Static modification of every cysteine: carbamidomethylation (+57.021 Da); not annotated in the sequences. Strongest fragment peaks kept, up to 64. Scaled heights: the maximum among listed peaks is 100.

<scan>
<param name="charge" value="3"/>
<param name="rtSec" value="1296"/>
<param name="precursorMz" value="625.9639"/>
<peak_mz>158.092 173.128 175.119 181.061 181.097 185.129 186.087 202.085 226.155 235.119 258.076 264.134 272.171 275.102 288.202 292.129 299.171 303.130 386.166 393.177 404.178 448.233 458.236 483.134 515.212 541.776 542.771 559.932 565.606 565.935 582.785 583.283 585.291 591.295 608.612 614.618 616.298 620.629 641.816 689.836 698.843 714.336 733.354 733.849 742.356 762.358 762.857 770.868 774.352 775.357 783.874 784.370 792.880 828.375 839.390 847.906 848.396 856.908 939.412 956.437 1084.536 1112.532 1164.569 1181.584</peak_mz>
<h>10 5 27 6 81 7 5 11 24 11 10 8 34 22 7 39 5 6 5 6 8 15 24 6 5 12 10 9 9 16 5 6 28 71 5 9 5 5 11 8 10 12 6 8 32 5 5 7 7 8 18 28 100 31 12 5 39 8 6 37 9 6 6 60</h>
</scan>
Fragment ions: 175.119 (y1+) | 288.202 (y2+) | 448.233 (y3+) | 585.291 (y4+) | 714.336 (y5+) | 828.375 (y6+) | 956.437 (y7+) | 1084.536 (y8+) | 542.771 (y8++) | 1181.584 (y9+) | 591.295 (y9++) | 641.816 (y10++) | 698.843 (y11++) | 742.356 (y12++) | 792.880 (y13++) | 856.908 (y14++) | 292.129 (b2+) | 393.177 (b3+) | 158.092 (y1-NH3+) | 939.412 (y7-NH3+) | 582.785 (y9-NH3++) | 689.836 (y11-H2O++) | 733.354 (y12-H2O++) | 733.849 (y12-NH3++) | 783.874 (y13-H2O++) | 784.370 (y13-NH3++) | 847.906 (y14-H2O++) | 848.396 (y14-NH3++) | 275.102 (b2-NH3+) | 264.134 (a2+) | 226.155 (internal-PK) | 303.130 (internal-TSN) | 404.178 (internal-TSNT) | 583.283 (y9-NH3++ isotope)
Top hit: YQTSNTPKQNEHCLR
Confidence: very high, 99%
Mods: only the fixed ones | Elemental formula: C77H122N26O27S | Mass error: +0.3 ppm | Share of listed intensity explained: 68% | Cleavages seen: 14 of 14

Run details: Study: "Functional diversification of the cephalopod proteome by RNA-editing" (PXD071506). The study's record names Homo sapiens and Doryteuthis pealeii. Multi-protease digestion for abundance proteomics, phosphopeptide enrichment, and solvent-shift protein stability assays; LC-MS/MS on an Orbitrap Exploris 480. Digestion enzyme: trypsin. Note that the data were acquired on Orbitrap Exploris 480 with HCD fragmentation.